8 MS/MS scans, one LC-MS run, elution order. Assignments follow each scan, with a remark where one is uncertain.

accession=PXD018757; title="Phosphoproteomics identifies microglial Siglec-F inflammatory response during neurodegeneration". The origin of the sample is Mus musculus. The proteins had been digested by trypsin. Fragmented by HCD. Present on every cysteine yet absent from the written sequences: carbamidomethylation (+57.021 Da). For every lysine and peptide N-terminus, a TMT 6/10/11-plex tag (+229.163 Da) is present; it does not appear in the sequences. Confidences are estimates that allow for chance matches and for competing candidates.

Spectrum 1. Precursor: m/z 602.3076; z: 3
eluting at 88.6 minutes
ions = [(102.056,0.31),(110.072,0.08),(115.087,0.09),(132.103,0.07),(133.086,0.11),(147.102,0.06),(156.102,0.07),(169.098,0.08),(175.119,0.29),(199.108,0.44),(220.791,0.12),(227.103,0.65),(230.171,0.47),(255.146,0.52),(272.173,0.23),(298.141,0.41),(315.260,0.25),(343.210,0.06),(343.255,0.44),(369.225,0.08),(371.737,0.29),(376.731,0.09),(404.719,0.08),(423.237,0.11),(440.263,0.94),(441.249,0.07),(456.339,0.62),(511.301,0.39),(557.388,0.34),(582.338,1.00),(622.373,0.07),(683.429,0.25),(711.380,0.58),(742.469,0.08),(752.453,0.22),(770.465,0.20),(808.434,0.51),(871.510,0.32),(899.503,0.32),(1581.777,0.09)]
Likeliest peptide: ILTGS(ph)SEPEAAPAPR, probability 75% or ILTGSS(ph)EPEAAPAPR, probability 25%
Same sequence; the site is what is uncertain.
Measured neutral mass: 1803.901 Da
Labelled peaks (top candidate): 102.056 (imm E); 169.098 (internal-AP); 175.119 (y1); 199.108 (internal-EP-CO); 227.103 (internal-EP); 230.171 (tag ion); 255.146 (y2-NH3); 272.173 (y2); 298.141 (internal-PEA); 315.260 (a1); 343.210 (y3); 343.255 (b1); 404.719 (y8^2); 423.237 (y4-NH3); 440.263 (y4); 456.339 (b2); 511.301 (y5); 557.388 (b3); 582.338 (y6); 683.429 (b5-H3PO4); 711.380 (y7); 770.465 (b6-H3PO4); 808.434 (y8); 899.503 (b7-H3PO4)

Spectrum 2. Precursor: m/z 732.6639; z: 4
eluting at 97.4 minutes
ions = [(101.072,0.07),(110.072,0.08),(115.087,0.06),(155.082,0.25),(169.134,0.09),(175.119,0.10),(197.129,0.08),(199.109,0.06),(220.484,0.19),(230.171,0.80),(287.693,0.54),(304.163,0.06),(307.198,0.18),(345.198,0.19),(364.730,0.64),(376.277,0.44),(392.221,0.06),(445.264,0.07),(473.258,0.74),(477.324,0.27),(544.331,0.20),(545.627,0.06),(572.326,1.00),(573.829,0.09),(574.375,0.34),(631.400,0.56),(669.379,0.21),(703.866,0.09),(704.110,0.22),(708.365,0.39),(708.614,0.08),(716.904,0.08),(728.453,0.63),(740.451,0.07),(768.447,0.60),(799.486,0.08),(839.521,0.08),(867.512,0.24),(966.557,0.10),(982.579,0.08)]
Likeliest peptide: DQVPVVPGSLKGQS(ph)PTAPGPTK, probability 65% or DQVPVVPGS(ph)LKGQSPTAPGPTK, probability 25% or DQVPVVPGSLKGQSPT(ph)APGPTK, probability 10%
Same sequence; the site is what is uncertain.
Measured neutral mass: 2926.626 Da
Labelled peaks (top candidate): 101.072 (imm Q); 155.082 (internal-PG); 169.134 (internal-VP-CO); 197.129 (internal-VP); 199.109 (internal-PT); 230.171 (tag ion); 287.693 (y3^2); 307.198 (y4-H2O^2); 345.198 (b1); 364.730 (y5^2); 376.277 (y1); 445.264 (a2); 473.258 (b2); 477.324 (y2); 544.331 (a3); 572.326 (b3); 574.375 (y3); 631.400 (y4); 669.379 (b4); 728.453 (y5); 740.451 (a5); 768.447 (b5); 799.486 (y6); 839.521 (a6); 867.512 (b6)

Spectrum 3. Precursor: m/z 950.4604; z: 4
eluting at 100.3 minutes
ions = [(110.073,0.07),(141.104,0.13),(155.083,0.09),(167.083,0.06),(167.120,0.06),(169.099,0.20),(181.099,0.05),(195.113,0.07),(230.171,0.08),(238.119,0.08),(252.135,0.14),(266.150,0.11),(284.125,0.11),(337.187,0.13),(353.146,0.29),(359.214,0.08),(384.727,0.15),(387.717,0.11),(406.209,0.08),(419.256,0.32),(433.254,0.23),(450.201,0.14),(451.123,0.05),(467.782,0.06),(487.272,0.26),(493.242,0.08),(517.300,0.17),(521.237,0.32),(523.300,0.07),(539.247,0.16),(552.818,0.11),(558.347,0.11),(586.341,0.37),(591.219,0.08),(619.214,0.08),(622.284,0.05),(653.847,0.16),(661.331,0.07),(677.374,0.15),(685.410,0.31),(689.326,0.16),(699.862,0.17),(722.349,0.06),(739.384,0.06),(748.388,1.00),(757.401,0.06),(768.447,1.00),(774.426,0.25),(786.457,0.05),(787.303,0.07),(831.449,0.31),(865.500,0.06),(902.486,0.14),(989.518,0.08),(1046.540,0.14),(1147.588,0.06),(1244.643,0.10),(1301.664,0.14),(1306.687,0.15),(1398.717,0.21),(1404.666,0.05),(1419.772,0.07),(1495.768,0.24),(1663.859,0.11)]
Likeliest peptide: EQVVT(ph)PPAASDIPADS(ph)PAPAPPGPTGSAGPPGPPGPR, probability 99%
Explained intensity: 72%
Measured neutral mass: 3797.812 Da
Labelled peaks: 141.104 (internal-PA-CO); 155.083 (internal-PG); 167.120 (internal-PP-CO); 169.099 (internal-PA); 195.113 (internal-PP); 230.171 (tag ion); 252.135 (internal-PPG); 266.150 (internal-PPA); 284.125 (internal-PAD); 337.187 (internal-PPAA); 359.214 (b1); 387.717 (y8^2); 406.209 (internal-PGPPG); 451.123 (internal-PADS(ph)); 487.272 (b2); 523.300 (y5); 539.247 (internal-PPAASD); 558.347 (a3); 586.341 (b3); 619.214 (internal-PADS(ph)PA); 677.374 (y7); 685.410 (b4); 699.862 (y16^2); 739.384 (y17-H2O^2); 748.388 (y17^2); 757.401 (y8-NH3); 768.447 (b5-H3PO4); 774.426 (y8); 831.449 (y9); 865.500 (b6-H3PO4); 902.486 (y10); 989.518 (y11); 1046.540 (y12); 1147.588 (y13); 1244.643 (y14); 1301.664 (y15); 1306.687 (b11-H3PO4); 1398.717 (y16); 1404.666 (b11); 1419.772 (b12-H3PO4); 1495.768 (y17); 1663.859 (y19)

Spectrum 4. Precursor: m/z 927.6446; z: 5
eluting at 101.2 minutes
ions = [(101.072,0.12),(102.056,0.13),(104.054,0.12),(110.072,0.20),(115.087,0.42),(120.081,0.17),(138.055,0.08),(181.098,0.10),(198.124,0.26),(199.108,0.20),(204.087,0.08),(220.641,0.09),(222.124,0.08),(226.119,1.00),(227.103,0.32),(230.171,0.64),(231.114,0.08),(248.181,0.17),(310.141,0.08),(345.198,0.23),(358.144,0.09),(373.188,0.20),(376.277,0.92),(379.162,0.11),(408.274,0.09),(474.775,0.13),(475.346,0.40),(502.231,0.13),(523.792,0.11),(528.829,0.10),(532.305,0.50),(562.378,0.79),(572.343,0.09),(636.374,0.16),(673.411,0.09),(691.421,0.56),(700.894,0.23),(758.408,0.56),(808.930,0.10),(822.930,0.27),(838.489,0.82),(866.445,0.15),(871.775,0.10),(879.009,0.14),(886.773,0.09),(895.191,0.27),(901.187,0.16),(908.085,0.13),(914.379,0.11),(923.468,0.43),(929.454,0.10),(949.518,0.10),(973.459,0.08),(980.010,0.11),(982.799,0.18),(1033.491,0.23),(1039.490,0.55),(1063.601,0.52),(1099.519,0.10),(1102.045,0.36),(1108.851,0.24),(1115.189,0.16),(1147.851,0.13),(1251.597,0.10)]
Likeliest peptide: DLKGPSSQEDESGGLEDSPDRGACST(ph)PEMPQFESVK, probability 55% or DLKGPSSQEDESGGLEDSPDRGACS(ph)TPEMPQFESVK, probability 25% or DLKGPSSQEDESGGLEDS(ph)PDRGACSTPEMPQFESVK, probability 20%
Same sequence; the site is what is uncertain.
Measured neutral mass: 4633.187 Da
Labelled peaks (top candidate): 101.072 (imm Q); 102.056 (imm E); 104.054 (imm M); 120.081 (imm F); 198.124 (internal-PQ-CO); 199.108 (internal-PE-CO); 226.119 (internal-PQ); 227.103 (internal-PE); 230.171 (tag ion); 345.198 (b1); 358.144 (internal-PEM); 373.188 (internal-PQF); 376.277 (y1); 408.274 (b3^2); 474.775 (y6-H2O^2); 475.346 (y2); 502.231 (internal-PQFE); 523.792 (y7-NH3^2); 528.829 (b6^2); 532.305 (y7^2); 562.378 (y3); 572.343 (b7^2); 636.374 (b8^2); 673.411 (y4-H2O); 691.421 (y4); 700.894 (b9^2); 758.408 (b10^2); 822.930 (b11^2); 838.489 (y5); 866.445 (b12^2); 886.773 (b21^3); 923.468 (b14^2); 929.454 (b23^3); 949.518 (y6-NH3); 980.010 (b15^2); 982.799 (b24^3); 1063.601 (y7); 1102.045 (b17^2); 1251.597 (b20^2)

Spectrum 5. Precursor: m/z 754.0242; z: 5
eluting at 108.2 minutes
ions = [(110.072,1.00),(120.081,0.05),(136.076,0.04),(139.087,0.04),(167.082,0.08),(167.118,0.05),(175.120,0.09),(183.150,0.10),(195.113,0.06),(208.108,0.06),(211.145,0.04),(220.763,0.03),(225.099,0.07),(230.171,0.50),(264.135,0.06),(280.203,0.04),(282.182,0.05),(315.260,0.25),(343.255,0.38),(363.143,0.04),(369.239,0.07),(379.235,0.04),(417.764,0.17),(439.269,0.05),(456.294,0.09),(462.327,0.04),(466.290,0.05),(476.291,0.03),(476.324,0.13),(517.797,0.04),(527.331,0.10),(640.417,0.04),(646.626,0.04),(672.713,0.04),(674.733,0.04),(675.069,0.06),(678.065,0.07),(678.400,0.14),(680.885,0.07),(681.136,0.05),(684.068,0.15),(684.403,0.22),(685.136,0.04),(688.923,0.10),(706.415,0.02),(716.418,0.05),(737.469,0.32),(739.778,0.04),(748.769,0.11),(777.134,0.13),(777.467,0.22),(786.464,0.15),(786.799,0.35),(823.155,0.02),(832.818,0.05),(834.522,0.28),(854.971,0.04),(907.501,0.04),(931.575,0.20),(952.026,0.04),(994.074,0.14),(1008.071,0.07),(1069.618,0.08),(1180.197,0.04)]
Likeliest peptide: LPPGKPGVGDVSRPFSPPIHSSS(ph)PPPIAPLAR, probability 45% or LPPGKPGVGDVSRPFSPPIHS(ph)SSPPPIAPLAR, probability 15% or LPPGKPGVGDVSRPFS(ph)PPIHSSSPPPIAPLAR, probability 15% or LPPGKPGVGDVSRPFSPPIHSS(ph)SPPPIAPLAR, probability 10%
Same sequence; the site is what is uncertain.
Measured neutral mass: 3765.085 Da
Labelled peaks (top candidate): 110.072 (imm H); 120.081 (imm F); 167.118 (internal-PP-CO); 175.120 (y1); 183.150 (internal-PI-CO); 195.113 (internal-PP); 211.145 (internal-PI); 225.099 (internal-HS); 230.171 (tag ion); 282.182 (internal-PIA); 315.260 (a1); 343.255 (b1); 369.239 (y7^2); 379.235 (internal-PPIA); 417.764 (y8^2); 439.269 (y4-NH3); 456.294 (y4); 466.290 (y9^2); 476.291 (internal-PPPIA); 476.324 (b5^2); 527.331 (y5); 640.417 (y6); 684.068 (b16^3); 684.403 (b16^3 isotope); 688.923 (b10^2); 716.418 (b17^3); 737.469 (y7); 748.769 (b18^3); 786.464 (b19^3); 786.799 (b19^3 isotope); 834.522 (y8); 931.575 (y9)

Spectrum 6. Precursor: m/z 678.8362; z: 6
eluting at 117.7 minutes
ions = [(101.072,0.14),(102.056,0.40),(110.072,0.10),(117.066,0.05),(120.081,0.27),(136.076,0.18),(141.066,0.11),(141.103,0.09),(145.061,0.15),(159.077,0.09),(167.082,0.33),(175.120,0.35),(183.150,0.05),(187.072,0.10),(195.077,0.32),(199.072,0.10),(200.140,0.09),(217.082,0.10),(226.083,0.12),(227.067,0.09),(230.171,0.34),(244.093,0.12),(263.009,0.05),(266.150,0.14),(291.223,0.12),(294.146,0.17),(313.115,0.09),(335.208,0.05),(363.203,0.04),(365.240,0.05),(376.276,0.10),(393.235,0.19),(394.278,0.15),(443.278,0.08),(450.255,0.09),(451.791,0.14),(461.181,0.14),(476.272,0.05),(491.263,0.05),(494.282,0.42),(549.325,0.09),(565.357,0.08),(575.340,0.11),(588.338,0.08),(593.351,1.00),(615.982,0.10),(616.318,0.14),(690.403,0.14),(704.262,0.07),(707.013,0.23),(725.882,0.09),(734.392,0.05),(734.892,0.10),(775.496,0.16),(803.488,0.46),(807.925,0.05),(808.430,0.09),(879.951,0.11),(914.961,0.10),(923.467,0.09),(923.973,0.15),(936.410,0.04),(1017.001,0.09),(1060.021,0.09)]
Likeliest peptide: YTVPLPS(ph)PVQDSENLSGESGSFYEGTDDKVRR, probability 85% or YTVPLPSPVQDS(ph)ENLSGESGSFYEGTDDKVRR, probability 5%
Same sequence; the site is what is uncertain.
Explained intensity: 75%
Measured neutral mass: 4066.974 Da
Labelled peaks (top candidate): 101.072 (imm Q); 102.056 (imm E); 117.066 (internal-SG-CO); 120.081 (imm F); 136.076 (imm Y); 141.066 (internal-GT-H2O); 145.061 (internal-SG); 159.077 (internal-GT); 175.120 (y1); 187.072 (internal-GE); 199.072 (internal-SE-H2O); 217.082 (internal-SE); 230.171 (tag ion); 244.093 (internal-QD); 365.240 (a1); 393.235 (b1); 394.278 (y4^2); 443.278 (y5-NH3^2); 451.791 (y5^2); 461.181 (internal-PS(ph)PV); 476.272 (b2-H2O); 494.282 (b2); 565.357 (a3); 575.340 (b3-H2O); 588.338 (y8^2); 593.351 (b3); 615.982 (y14^3); 616.318 (y14^3 isotope); 690.403 (b4); 704.262 (internal-PS(ph)PVQD); 707.013 (y17^3); 725.882 (y10-NH3^2); 734.392 (y10^2); 775.496 (a5); 803.488 (b5); 807.925 (y11^2); 808.430 (y11^2 isotope); 879.951 (y13^2); 914.961 (y14-NH3^2); 923.467 (y14^2); 923.973 (y14^2 isotope); 1060.021 (y17^2)

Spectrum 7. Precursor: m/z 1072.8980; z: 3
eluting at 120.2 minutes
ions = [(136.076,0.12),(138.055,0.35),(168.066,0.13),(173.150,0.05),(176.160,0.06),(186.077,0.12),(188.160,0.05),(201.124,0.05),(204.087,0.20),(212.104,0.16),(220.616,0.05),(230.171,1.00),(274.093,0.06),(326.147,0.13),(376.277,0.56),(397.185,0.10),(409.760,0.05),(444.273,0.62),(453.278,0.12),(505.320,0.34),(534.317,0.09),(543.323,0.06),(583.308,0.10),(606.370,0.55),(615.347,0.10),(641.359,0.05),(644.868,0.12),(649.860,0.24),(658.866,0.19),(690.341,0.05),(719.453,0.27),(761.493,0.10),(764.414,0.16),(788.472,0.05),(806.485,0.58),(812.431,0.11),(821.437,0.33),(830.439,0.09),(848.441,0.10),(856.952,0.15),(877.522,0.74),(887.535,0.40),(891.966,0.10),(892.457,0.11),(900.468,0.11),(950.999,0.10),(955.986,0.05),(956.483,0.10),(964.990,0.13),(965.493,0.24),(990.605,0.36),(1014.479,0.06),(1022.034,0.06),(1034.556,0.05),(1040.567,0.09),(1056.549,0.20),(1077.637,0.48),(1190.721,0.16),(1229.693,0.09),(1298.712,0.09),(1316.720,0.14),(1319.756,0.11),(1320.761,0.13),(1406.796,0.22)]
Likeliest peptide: SSKGS(ph)PTGSSPNNASELSLASLTEK, probability 90% or SSKGSPT(ph)GSSPNNASELSLASLTEK, probability 5%
Same sequence; the site is what is uncertain.
Explained intensity: 74%
Measured neutral mass: 3215.672 Da
Labelled peaks (top candidate): 201.124 (internal-LS); 212.104 (internal-PN); 230.171 (tag ion); 326.147 (internal-PNN); 376.277 (y1); 397.185 (internal-PNNA); 409.760 (b4^2); 444.273 (b5-H3PO4^2); 505.320 (y2); 543.323 (b7-H3PO4^2); 583.308 (b7-H2O^2); 606.370 (y3); 615.347 (b9-H3PO4^2); 658.866 (b10-H3PO4^2); 719.453 (y4); 761.493 (b3); 764.414 (b12-H3PO4^2); 788.472 (y5-H2O); 806.485 (y5); 821.437 (b13-H3PO4^2); 856.952 (b14-H3PO4^2); 877.522 (y6); 887.535 (b5-H3PO4); 900.468 (b15-H3PO4^2); 964.990 (b16-H3PO4^2); 965.493 (b16-H3PO4^2 isotope); 990.605 (y7); 1077.637 (y8); 1190.721 (y9); 1229.693 (b9-H3PO4); 1316.720 (b10-H3PO4); 1319.756 (y10); 1320.761 (y10 isotope); 1406.796 (y11)

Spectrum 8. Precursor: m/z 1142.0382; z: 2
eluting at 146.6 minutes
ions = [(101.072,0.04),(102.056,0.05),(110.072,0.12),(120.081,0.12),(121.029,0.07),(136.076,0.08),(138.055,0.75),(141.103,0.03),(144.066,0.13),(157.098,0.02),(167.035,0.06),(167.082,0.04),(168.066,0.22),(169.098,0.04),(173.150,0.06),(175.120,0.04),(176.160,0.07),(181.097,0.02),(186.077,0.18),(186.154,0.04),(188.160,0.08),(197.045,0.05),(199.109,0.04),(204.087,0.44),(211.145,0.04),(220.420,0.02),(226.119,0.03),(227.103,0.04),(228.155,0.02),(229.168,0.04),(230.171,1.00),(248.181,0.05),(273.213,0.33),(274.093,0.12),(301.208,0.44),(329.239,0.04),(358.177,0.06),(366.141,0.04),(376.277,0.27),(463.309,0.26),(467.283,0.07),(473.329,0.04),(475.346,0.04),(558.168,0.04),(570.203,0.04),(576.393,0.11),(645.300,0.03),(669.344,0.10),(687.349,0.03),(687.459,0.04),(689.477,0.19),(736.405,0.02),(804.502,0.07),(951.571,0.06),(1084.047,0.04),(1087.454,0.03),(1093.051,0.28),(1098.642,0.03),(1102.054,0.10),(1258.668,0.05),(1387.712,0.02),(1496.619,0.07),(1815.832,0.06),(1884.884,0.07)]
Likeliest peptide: APS(ph)SDEECFFDLLSK, probability 65% or APSS(ph)DEECFFDLLSK, probability 35%
Same sequence; the site is what is uncertain.
Measured neutral mass: 2282.062 Da
Labelled peaks (top candidate): 102.056 (imm E); 120.081 (imm F); 230.171 (tag ion); 273.213 (a1); 301.208 (b1); 376.277 (y1); 463.309 (y2); 467.283 (b3-H3PO4); 570.203 (internal-CFFD); 576.393 (y3); 669.344 (b5-H3PO4); 689.477 (y4); 804.502 (y5); 951.571 (y6); 1087.454 (b8-H3PO4); 1093.051 (parent-H3PO4^2); 1098.642 (y7); 1258.668 (y8); 1387.712 (y9); 1496.619 (b11-H3PO4); 1884.884 (y14-H3PO4)